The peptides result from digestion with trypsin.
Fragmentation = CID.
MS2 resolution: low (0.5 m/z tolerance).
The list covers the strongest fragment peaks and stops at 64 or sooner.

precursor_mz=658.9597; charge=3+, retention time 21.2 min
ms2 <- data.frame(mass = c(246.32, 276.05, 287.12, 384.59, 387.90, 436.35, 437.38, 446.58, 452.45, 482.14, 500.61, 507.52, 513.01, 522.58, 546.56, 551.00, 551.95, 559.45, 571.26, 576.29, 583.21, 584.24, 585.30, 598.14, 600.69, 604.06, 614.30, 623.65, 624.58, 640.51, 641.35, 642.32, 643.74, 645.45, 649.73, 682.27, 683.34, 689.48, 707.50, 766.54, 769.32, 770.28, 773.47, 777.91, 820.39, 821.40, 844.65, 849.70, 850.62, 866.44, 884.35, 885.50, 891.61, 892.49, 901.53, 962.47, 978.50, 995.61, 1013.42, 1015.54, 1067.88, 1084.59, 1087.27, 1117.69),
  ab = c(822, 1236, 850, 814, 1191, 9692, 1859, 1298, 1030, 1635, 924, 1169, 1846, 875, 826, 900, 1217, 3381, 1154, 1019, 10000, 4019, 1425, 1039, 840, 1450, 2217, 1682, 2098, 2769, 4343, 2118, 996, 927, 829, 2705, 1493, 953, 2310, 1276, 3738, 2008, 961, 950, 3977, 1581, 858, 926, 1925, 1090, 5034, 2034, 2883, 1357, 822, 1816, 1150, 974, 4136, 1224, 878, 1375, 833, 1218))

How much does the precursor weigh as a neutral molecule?
1973.857 Da. Working: subtract the proton mass 1.00728 from the m/z, then multiply by 3.

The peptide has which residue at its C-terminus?
Arginine, i.e. R.

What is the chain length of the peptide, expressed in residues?
Residues: 19.

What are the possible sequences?
AAHGDPSALAAEDSVM[Oxidation]C[Carbamidomethyl]TR (firm, 99%)

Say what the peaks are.
276.05	y2
436.35	y3
437.38	y3 13C
546.56	b12^2
583.21	y4
584.24	y4 13C
604.06	b13^2
682.27	y5
683.34	y5 13C
769.32	y6
770.28	y6 13C
850.62	b17^2
884.35	y7
885.50	y7 13C
962.47	b11
1013.42	y8

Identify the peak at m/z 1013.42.
That's y8 at m/z 1013.42, in other words the last 8 residues (EDSVMCTR), charge 1+.

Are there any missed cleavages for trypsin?
The peptide contains none.

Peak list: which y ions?
y2, y3, y4, y5, y6, y7 and y8.